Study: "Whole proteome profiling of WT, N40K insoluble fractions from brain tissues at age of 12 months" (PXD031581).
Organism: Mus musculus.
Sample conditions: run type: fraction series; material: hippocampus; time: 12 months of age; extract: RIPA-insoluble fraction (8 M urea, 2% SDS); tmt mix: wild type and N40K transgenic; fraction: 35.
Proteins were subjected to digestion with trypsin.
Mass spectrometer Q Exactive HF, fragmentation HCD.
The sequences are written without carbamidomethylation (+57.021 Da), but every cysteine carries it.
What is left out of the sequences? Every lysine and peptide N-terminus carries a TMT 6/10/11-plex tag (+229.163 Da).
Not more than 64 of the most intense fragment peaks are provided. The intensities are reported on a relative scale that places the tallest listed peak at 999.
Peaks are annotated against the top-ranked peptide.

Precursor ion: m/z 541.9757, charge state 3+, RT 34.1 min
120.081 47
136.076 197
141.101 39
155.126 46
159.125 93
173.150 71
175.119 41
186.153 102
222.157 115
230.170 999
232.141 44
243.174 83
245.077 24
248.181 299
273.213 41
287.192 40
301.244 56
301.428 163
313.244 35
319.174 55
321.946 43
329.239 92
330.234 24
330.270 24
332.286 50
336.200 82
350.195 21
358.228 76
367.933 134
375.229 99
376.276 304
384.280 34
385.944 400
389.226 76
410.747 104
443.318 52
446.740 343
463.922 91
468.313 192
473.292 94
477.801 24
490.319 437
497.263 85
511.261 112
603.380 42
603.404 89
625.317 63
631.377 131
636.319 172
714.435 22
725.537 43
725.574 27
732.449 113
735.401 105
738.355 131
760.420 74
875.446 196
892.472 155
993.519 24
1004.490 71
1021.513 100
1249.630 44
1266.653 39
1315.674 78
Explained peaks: 376.276 y1 +K | 490.319 y2 +N | 603.404 y3 +I | 732.449 y4 +E | 329.239 b1 +V | 243.174 b2^2+ +R | 389.226 b4^2+ +YE | 892.472 b5 +D | 446.740 b5^2+ | 1021.513 b6 +E | 511.261 b6^2+ | 473.292 y2-17 | 714.435 y4-18 | 468.313 b2-17 | 631.377 b3-17 | 760.420 b4-17 | 875.446 b5-17 | 1004.490 b6-17 | 301.244 a1 | 993.519 a6 | 245.077 internal-ED | 136.076 immonium Y | 230.170 cleaved tag
Leading candidate: VRYEDEINK 99%
Calculated monoisotopic mass: 1622.9034 Da
Intensity explained: 55%
Protein: Keratin, type II cytoskeletal 75 (Krt75, Q8BGZ7)
Protein positions: 238-246
Species: Mus musculus
Precursor neutral mass: 1622.905 Da